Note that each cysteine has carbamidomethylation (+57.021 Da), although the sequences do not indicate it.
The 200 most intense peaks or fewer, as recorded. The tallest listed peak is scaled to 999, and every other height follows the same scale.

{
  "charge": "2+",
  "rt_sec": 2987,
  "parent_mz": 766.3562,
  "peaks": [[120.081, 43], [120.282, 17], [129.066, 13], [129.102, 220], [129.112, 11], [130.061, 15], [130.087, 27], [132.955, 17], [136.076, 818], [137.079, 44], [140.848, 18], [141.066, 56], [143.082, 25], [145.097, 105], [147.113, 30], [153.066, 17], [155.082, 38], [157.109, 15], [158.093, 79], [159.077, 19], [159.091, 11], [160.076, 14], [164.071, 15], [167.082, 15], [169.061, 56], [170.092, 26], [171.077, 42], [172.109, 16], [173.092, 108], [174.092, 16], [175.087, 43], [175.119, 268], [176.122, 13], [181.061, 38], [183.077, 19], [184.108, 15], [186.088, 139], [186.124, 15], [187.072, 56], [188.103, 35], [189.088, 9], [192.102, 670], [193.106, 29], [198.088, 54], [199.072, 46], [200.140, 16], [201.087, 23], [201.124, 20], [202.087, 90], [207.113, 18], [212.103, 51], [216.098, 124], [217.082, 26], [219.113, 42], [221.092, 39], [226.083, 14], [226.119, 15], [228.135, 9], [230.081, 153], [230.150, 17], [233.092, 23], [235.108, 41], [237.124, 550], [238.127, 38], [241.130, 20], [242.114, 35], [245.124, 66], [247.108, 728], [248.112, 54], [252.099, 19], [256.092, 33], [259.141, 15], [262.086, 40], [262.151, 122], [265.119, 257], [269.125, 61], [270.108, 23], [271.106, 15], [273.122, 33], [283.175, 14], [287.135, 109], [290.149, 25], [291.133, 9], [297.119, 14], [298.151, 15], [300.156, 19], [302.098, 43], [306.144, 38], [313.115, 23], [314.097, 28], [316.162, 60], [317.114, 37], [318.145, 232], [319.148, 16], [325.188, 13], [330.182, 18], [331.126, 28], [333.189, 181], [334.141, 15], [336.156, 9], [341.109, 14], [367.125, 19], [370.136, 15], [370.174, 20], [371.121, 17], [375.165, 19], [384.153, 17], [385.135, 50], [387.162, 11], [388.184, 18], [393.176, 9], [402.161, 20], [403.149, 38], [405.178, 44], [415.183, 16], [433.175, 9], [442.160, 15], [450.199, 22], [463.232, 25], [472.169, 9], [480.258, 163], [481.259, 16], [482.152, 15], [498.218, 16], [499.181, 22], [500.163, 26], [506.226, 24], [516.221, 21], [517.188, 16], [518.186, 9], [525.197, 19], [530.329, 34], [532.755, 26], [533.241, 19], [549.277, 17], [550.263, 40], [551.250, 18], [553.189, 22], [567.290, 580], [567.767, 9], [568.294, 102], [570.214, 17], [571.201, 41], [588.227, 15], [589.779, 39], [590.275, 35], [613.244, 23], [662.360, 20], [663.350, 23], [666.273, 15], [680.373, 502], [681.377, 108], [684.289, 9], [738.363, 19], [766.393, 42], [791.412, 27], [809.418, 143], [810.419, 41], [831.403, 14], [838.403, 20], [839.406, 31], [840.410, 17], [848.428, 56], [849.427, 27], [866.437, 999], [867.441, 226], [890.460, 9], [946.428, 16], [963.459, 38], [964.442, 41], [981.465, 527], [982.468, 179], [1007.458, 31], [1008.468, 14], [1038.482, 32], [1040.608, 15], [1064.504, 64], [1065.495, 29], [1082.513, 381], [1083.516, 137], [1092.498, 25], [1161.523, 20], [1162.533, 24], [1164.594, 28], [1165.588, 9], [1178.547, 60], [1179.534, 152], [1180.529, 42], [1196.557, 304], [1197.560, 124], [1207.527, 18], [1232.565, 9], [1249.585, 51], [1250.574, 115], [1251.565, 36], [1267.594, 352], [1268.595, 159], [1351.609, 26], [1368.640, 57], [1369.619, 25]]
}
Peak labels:
y1 +R	175.12
y2 +S	262.15
y3 +A	333.19
y4 +F	480.26
y5 +S	567.29
y6 +I	680.37
y7 +E	809.42
y8 +G	866.44
y9 +D	981.47
y10 +T	1082.51
y11 +N	1196.56
y12 +A	1267.59
y13 +T	1368.64
b2 +YT	265.12
b3 +A	336.16
b4 +N	450.20
b5 +T	551.25
b6 +D	666.27
y1-H2O	157.11
y1-NH3	158.09
y2-NH3	245.12
y3-NH3	316.16
y4-NH3	463.23
y5-H2O	549.28
y5-NH3	550.26
y6-H2O	662.36
y6-NH3	663.35
y7-H2O	791.41
y8-H2O	848.43
y9-H2O	963.46
y9-NH3	964.44
y10-H2O	1064.50
y10-H2O++	532.76
y11-H2O	1178.55
y11-NH3	1179.53
y11-H2O++	589.78
y12-H2O	1249.59
y12-NH3	1250.57
y13-NH3	1351.61
b2-H2O	247.11
b3-H2O	318.15
b4-NH3	433.18
b5-H2O	533.24
a2	237.12
AS-H2O internal	141.07
TA-CO internal	145.10
TA-H2O internal	155.08
AS internal	159.08
GE-H2O internal	169.06
TA internal	173.09
AN internal	186.09
GE internal	187.07
NT-CO internal	188.10
TD-CO internal	189.09
NT-H2O internal	198.09
TD-H2O internal	199.07
IS internal	201.12
SF-CO internal	207.11
NT internal	216.10
TD internal	217.08
FA internal	219.11
SF internal	235.11
TAN-H2O internal	269.13
TAN internal	287.14
GEI internal	300.16
DGE internal	302.10
SFA internal	306.14
NTD-H2O internal	313.12
NTD internal	331.13
TANT internal	388.18
SFAS internal	393.18
ANTD internal	402.16
TDGE internal	403.15
DGEI internal	415.18
F immonium	120.08
R immonium	129.11
Y immonium	136.08
Y immonium isotope	137.08
y1 isotope	176.12
a2 isotope	238.13
b2-H2O isotope	248.11
b3-H2O isotope	319.15
y4 isotope	481.26
y5 isotope	568.29
y11-H2O++ isotope	590.28
y6 isotope	681.38
y7 isotope	810.42
y8-H2O isotope	849.43
y8 isotope	867.44
y9 isotope	982.47
y10 isotope	1083.52
y11-NH3 isotope	1180.53
y11 isotope	1197.56
y12 isotope	1268.60
Suggested sequence: YTANTDGEISFASR - 99%
Formula: C65H98N18O25
Intensity explained: 77%
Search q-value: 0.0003
From protein: TIGR00266 family protein (TDE_0845, Q73PF4)
Organism: Treponema denticola
Precursor neutral mass: 1530.698 Da

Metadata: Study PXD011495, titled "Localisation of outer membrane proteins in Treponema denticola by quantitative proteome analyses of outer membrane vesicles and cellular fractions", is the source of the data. Taxonomy: Treponema denticola ATCC 35405. The sample: strain: ATCC 35405. Digest: trypsin. Fragmentation by HCD; spectra measured on Q Exactive.